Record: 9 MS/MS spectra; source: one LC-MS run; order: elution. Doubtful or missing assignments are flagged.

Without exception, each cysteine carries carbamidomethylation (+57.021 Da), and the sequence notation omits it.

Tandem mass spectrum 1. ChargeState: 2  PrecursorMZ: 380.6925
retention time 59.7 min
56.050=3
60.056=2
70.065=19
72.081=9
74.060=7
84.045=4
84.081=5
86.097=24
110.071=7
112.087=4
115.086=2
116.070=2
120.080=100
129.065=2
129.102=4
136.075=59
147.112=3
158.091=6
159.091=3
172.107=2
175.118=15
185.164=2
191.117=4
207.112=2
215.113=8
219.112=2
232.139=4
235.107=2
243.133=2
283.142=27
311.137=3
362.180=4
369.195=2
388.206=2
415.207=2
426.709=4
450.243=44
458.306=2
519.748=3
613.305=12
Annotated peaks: -
Match: no reliable match

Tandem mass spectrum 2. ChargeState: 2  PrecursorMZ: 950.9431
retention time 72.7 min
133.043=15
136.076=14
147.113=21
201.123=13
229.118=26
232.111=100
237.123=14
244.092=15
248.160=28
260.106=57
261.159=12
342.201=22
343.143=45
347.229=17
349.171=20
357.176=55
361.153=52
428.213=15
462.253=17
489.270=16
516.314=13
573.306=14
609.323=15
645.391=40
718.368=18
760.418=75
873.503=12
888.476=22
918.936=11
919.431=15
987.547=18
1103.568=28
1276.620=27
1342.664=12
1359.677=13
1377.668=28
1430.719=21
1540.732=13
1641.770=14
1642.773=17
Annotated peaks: -
Match: unidentified
Part of the spectrum fits: LDQLAQQSQGLSDQLQK, 2+, precursor 950.49. Ions: 147.113 y1+; 229.118 b2+; 357.176 b3+; 516.314 y4+; 718.368 y6+; 888.476 y8+; 1103.568 y10+; 1430.719 y13+

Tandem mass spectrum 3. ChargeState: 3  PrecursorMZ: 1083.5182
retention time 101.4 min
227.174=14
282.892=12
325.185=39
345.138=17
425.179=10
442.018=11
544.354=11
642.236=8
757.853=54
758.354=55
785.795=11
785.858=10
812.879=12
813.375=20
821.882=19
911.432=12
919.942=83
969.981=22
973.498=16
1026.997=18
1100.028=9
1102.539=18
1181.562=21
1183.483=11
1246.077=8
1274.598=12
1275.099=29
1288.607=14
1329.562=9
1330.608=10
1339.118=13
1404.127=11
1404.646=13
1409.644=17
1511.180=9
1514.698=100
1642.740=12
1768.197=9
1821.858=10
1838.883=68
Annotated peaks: -
Match: unidentified

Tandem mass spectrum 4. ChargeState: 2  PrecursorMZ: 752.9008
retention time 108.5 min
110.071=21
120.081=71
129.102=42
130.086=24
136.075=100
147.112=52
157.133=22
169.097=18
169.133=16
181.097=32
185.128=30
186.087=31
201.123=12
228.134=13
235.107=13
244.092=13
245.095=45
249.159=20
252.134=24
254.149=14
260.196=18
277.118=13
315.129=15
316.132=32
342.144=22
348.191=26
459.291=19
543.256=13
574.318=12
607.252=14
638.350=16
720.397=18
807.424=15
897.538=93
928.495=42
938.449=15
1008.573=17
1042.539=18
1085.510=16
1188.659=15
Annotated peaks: -
Match: unassigned

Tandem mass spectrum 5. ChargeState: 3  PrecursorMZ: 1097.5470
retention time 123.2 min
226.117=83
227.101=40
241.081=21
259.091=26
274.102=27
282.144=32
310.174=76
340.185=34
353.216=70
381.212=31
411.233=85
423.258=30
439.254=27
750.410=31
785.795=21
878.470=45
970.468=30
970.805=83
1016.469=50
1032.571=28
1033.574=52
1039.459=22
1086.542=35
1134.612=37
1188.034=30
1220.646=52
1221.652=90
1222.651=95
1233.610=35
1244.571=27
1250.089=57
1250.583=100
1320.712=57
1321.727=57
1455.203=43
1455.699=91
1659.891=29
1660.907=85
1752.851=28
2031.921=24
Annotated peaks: -
Match: no peptide assigned

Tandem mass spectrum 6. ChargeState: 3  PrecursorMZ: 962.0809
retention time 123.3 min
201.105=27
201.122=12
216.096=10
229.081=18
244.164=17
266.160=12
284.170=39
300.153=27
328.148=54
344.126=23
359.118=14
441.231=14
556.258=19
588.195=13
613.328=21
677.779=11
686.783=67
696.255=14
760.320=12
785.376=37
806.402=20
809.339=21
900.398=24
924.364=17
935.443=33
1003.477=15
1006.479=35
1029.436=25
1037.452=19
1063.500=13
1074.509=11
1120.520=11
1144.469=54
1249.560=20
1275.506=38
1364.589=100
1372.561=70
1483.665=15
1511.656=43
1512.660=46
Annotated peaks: -
Match: unassigned

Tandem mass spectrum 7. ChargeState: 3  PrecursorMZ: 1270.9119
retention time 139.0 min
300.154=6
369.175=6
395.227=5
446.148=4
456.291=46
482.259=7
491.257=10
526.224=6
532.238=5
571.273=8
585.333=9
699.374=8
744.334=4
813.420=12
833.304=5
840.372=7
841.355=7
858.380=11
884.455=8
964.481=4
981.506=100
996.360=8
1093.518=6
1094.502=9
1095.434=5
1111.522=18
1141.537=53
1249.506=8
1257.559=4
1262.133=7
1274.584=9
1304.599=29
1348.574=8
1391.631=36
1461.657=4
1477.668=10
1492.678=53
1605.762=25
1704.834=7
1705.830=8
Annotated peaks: -
Match: no reliable match

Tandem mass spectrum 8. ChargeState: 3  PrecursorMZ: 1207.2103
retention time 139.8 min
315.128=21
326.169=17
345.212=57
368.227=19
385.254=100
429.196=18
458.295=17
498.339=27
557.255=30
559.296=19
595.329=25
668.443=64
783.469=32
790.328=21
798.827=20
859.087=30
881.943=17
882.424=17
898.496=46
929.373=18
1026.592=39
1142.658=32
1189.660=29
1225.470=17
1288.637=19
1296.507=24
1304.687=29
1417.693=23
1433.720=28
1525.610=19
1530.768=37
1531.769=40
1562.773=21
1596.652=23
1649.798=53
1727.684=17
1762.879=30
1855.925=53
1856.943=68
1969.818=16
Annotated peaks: -
Match: no confident match

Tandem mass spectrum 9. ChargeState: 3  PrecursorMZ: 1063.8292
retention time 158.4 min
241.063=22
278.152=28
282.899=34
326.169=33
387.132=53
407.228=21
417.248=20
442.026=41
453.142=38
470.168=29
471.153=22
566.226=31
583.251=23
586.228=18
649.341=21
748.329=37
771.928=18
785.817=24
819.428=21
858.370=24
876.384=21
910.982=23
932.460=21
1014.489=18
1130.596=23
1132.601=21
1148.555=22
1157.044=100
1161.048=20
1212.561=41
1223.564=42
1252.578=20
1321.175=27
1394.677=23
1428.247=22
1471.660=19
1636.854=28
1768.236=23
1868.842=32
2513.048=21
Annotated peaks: -
Match: no confident match

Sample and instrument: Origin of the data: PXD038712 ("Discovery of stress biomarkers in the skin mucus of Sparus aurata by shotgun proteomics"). The sample was taken from Sparus aurata. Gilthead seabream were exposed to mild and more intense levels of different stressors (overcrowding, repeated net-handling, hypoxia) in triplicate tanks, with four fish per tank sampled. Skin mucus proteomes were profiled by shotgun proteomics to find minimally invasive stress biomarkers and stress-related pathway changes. Sample details: material: skin mucus; treatment: hypoxia. The peptides result from digestion with trypsin. Instrument used: Q Exactive.